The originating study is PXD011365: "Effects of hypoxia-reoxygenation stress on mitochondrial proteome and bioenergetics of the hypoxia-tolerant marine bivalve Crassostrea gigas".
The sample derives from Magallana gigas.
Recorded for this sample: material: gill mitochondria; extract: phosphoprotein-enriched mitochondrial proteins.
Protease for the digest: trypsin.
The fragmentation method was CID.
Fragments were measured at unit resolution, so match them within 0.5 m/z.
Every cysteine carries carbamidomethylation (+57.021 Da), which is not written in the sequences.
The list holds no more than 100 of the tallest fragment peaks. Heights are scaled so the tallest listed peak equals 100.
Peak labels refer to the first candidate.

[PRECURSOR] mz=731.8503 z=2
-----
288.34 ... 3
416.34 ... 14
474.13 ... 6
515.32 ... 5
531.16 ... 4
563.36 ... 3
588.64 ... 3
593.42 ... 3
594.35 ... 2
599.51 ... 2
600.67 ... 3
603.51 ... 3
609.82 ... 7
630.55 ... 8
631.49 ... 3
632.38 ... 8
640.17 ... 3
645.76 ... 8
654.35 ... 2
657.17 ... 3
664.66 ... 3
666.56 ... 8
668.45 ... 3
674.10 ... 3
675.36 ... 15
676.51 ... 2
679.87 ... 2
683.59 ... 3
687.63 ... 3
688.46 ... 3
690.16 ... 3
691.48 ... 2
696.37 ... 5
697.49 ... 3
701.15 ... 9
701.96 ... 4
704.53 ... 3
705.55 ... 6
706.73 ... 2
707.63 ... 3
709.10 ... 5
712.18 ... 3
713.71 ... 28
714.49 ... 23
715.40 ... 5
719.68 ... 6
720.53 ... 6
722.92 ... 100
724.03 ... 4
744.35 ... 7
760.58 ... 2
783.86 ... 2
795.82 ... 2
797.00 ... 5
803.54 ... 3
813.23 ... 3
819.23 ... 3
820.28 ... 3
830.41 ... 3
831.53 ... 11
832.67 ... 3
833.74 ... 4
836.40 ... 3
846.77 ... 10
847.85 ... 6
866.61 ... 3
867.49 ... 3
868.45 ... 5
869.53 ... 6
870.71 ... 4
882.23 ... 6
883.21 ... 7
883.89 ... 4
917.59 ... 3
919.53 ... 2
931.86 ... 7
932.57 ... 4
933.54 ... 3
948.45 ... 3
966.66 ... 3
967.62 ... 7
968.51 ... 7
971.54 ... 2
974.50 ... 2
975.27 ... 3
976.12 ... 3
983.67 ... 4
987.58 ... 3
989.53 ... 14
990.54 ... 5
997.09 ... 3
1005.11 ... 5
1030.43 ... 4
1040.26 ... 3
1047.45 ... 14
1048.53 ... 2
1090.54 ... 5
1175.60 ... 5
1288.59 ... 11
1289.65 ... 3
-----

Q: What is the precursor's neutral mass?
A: Evaluating 2 × (m/z − 1.00728) gives 1461.686 Da.

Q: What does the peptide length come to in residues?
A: It has 13 residues.

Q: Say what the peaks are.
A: {"288.34": "y2", "416.34": "y3", "515.32": "y4", "630.55": "y5", "744.35": "y6", "831.53": "y7", "932.57": "y8", "989.53": "y9", "1090.54": "y10", "675.36": "y12++", "474.13": "b4", "531.16": "b5", "632.38": "b6", "948.45": "b9", "1047.45": "b10", "1175.60": "b11", "1288.59": "b12", "971.54": "y9-H2O", "701.15": "b7-H2O", "1030.43": "b10-NH3", "722.92": "prec-H2O++", "631.49": "y5 isotope", "701.96": "b7-H2O isotope", "832.67": "y7 isotope", "933.54": "y8 isotope", "990.54": "y9 isotope", "1048.53": "b10 isotope", "1289.65": "b12 isotope"}

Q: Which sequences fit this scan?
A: [Acetyl]-AMQTGTSNDVQLR
Confidence in the match: confident, 99%
Other contenders: nothing close